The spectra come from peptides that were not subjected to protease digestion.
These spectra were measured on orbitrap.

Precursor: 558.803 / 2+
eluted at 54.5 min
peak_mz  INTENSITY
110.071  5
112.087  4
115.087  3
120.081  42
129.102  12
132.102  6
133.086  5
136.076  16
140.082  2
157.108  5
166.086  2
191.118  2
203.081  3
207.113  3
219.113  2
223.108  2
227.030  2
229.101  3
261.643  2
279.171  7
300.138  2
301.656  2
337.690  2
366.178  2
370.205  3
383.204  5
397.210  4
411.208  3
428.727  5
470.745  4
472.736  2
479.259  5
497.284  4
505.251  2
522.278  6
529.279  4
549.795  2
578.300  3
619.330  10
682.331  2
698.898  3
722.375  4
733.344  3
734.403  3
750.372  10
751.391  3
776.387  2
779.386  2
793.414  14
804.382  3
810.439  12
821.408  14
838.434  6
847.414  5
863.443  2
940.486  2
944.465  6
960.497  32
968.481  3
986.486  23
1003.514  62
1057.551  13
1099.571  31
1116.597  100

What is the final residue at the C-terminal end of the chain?
Leucine or isoleucine, L/I.

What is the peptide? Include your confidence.
RPERPMAFL
Conf.: 0.99

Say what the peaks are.
y1	132.102
y2	279.171
y5	578.300
y6	734.403
y7	863.443
y8	960.497
b3	383.204
b7	838.434
b3-NH3	366.178
b4-NH3	522.278
b4-NH3++	261.643
b5-NH3	619.330
b6-NH3	750.372
b7-NH3	821.408
b7-NH3++	411.208
b8-NH3	968.481
a7	810.439
parent-H2O++	549.795
parent	1116.597
int. PMA	300.138
int. PERPMA	682.331
immonium R-NH3	112.087
immonium F	120.081

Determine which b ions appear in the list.
b3 and b7.